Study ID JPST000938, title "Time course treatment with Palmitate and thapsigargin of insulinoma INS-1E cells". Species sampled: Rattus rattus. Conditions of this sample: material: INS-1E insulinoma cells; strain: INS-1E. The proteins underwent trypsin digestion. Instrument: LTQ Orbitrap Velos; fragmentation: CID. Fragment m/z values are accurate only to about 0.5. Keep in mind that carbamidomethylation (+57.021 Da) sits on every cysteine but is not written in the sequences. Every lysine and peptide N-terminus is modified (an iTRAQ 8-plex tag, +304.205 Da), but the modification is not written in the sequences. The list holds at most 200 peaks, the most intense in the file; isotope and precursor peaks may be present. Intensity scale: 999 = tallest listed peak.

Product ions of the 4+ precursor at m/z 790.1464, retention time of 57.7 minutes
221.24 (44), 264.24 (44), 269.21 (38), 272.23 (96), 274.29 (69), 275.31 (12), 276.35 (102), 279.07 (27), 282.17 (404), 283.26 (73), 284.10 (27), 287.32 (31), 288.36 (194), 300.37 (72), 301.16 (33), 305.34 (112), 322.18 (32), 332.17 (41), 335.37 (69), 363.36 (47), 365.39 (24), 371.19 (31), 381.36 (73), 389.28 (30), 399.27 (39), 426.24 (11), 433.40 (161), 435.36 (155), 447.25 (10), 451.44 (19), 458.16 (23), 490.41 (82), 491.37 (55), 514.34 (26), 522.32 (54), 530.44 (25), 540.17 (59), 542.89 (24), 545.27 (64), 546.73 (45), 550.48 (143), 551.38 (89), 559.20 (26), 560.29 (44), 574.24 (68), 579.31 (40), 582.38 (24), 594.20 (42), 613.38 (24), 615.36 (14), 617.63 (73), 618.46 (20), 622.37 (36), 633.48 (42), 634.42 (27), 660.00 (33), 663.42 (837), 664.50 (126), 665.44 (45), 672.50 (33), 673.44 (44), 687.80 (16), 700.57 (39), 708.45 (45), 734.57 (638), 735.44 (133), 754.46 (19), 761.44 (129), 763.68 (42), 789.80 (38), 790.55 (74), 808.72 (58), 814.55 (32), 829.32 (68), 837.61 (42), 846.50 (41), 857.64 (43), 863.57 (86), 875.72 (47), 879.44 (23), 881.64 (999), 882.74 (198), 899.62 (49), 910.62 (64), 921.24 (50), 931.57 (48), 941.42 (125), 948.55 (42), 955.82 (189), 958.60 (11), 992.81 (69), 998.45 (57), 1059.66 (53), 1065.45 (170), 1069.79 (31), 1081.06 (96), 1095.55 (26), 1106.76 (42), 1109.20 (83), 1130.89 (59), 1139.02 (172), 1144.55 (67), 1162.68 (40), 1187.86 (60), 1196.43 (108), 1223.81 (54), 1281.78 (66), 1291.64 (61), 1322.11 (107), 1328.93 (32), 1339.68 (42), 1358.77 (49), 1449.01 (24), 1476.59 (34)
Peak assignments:
| m/z | ion |
|---|---|
| 288.36 | y2 +LR |
| 435.36 | y3 +F |
| 550.48 | y4 +D |
| 663.42 | y5 +L |
| 734.57 | y6 +A |
| 881.64 | y7 +F |
| 433.40 | b1 +Q |
| 490.41 | b2 +G |
| 1162.68 | b10 |
| 1139.02 | b21^2+ |
| 863.57 | y7-H2O |
| 735.44 | y6 13C |
| 882.74 | y7 13C |
Candidate: QGSSGSLGSPEDSRGTAPDSVFALDFLR
Posterior probability: 99%
Could also be: none in contention
Modified residues: only the fixed ones
Molecular formula: C128[13C]7H213N38[15N]O48
Calculated monoisotopic mass: 3156.5630 Da
Bond coverage: 9 of 27
Neutral mass: 3156.556 Da
Residues whose order the peaks leave open: S3-P10, E11-V21, L27-R28